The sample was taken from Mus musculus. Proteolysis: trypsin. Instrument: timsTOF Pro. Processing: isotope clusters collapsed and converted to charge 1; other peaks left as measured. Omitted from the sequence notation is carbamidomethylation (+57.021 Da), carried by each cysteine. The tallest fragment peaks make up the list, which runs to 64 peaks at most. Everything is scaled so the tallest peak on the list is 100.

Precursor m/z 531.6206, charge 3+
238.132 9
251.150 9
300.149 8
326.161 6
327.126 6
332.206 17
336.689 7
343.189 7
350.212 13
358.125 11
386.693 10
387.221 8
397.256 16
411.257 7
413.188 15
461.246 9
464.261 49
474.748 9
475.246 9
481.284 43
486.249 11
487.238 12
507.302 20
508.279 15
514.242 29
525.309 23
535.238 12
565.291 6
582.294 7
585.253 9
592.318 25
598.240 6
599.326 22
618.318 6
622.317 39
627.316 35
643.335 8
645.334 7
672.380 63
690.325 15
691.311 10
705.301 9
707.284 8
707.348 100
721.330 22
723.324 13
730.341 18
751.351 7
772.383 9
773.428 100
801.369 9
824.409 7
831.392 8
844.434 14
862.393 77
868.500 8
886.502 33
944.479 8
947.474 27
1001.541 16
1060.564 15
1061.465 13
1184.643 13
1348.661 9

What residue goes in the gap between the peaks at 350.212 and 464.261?
Delta = 114.049; match: asparagine (N) (residue mass 114.043).

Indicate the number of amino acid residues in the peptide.
Residues: 13.

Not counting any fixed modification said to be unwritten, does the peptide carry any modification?
No, none to report.

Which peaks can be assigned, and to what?
* 397.256 = y3
* 525.309 = y4
* 672.380 = y5
* 336.689 = y5²⁺
* 773.428 = y6
* 387.221 = y6²⁺
* 886.502 = y7
* 1001.541 = y8
* 622.317 = y10²⁺
* 350.212 = b3
* 464.261 = b4
* 592.318 = b5
* 707.348 = b6
* 461.246 = b8²⁺
* 507.302 = y4-H2O
* 508.279 = y4-NH3
* 868.500 = y7-H2O
* 332.206 = b3-H2O
* 690.325 = b6-NH3
* 251.150 = HI internal
* 514.242 = TFQH internal

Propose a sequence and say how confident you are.
1) HVLNQDLTFQHIK, probability 0.99

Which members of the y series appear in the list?
y3, y4, y5, y6, y7, y8 and y10.

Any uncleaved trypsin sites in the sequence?
No missed sites.